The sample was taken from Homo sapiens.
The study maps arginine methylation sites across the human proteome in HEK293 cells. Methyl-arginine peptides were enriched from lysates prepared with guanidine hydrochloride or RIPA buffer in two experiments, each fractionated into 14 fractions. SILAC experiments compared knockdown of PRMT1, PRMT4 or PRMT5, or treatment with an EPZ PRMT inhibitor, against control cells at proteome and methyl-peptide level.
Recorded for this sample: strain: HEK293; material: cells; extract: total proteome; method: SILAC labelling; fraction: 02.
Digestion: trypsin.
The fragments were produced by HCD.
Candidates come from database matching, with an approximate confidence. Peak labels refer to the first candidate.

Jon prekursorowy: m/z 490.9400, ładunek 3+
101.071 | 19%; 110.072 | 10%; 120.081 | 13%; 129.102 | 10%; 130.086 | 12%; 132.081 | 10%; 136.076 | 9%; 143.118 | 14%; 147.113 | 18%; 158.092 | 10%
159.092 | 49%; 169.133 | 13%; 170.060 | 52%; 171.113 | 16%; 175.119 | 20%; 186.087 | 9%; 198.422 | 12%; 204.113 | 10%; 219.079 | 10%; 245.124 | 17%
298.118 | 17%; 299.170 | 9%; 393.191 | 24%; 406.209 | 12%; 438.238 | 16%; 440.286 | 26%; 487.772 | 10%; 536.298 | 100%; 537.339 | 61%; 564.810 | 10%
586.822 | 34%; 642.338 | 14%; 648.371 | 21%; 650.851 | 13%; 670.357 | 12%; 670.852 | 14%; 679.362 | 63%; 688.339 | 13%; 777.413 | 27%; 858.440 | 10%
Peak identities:
536.30 y10++
679.36 y13++
586.82 y11++
175.12 y1
101.07 immonium Q
438.24 y8++
171.11 b2
143.12 a2
670.85 y13-NH3++
642.34 y12-NH3++
650.85 y12++
670.36 y13-H2O++
858.44 y8-NH3
158.09 y1-NH3
487.77 y9++
299.17 b3
186.09 internal GQ
Assignment: LGQTPVTEAVSGRR [firm]
Elemental formula: C61H107N21O21 | Theoretical neutral mass: 1469.7950 Da | Precursor mass error: +2.1 ppm | Intensity explained: 46% | Neutral mass: 1469.798 Da | Order not fixed by the main ion series: T7-R13